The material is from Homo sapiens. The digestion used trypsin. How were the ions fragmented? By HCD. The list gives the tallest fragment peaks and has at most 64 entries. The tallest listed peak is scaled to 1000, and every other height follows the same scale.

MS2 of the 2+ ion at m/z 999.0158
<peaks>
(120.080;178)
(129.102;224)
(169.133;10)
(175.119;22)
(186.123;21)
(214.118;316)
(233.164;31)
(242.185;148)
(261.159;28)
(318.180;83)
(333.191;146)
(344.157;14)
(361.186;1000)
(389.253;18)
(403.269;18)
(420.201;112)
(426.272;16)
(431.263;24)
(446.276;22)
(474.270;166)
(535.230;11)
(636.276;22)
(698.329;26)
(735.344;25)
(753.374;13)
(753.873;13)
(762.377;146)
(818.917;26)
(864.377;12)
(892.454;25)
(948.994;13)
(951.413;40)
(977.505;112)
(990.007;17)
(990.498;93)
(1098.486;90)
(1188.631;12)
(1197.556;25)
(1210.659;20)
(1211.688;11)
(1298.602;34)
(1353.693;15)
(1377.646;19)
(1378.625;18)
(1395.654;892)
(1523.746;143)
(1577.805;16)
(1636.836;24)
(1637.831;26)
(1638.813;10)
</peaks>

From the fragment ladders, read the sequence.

Neutral precursor mass: 1996.017 Da, from m/z 999.0158 at charge 2+.

y ions, from the C-terminus, starting at water plus a proton (19.018):
y1 175.119: +156.101 = R
y3 420.201: +245.082 = perhaps M + N (order unknown)
y4 535.230: +115.029 = D
y5 636.276: +101.046 = T
y6 735.344: +99.068 = V
y7 864.377: +129.033 = E
y8 951.413: +87.036 = S
y9 1098.486: +147.073 = F
y10 1197.556: +99.070 = V
y11 1298.602: +101.046 = T
y12 1395.654: +97.052 = P
y13 1523.746: +128.092 = K
y14 1636.836: +113.090 = L/I
Last y ion to whole peptide (MH+): 360.19 = an unread stretch

With a proton (1.007) as the starting point, the b ladder from the N-terminus reads:
b2 214.118: +213.111 = perhaps G + R, or N + V (order unknown)
b3 361.186: +147.068 = F
b4 474.270: +113.084 = L/I
b ion 1577.805: +1103.535 = an unread stretch
From the last b ion to the whole peptide (MH+ - H2O): 401.21 = an unread stretch

These singly charged ions give only part of the sequence: [213.111]FLKPTVFSEVTD[245.082]R. L = Leu or Ile.

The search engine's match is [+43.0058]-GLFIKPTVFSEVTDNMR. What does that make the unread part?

- [+43.0058]-GL: calculated 213.111, observed 213.111
- NM: calculated 245.083, observed 245.082
Total: 1996.009 Da calculated, 1996.017 Da from the precursor.

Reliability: 0.99
Interpreted peaks: {"y1": 175.119, "y3": 420.201, "y4": 535.230, "y5": 636.276, "y6": 735.344, "y7": 864.377, "y8": 951.413, "y9": 1098.486, "y10": 1197.556, "y11": 1298.602, "y12": 1395.654, "y12++": 698.329, "y13": 1523.746, "y13++": 762.377, "y14": 1636.836, "y14++": 818.917, "y15++": 892.454, "y16++": 948.994, "b2": 214.118, "b3": 361.186, "b4": 474.270, "b14": 1577.805, "y12-H2O": 1377.646, "y12-NH3": 1378.625, "y13-H2O++": 753.374, "a2": 186.123, "a3": 333.191, "a4": 446.276, "parent-H2O++": 990.007, "parent-NH3++": 990.498, "LF-CO internal": 233.164, "IK internal": 242.185, "LF internal": 261.159, "FIK internal": 389.253, "KPTV internal": 426.272, "Imm-F": 120.080, "y13-H2O++ isotope": 753.873, "y14 isotope": 1637.831}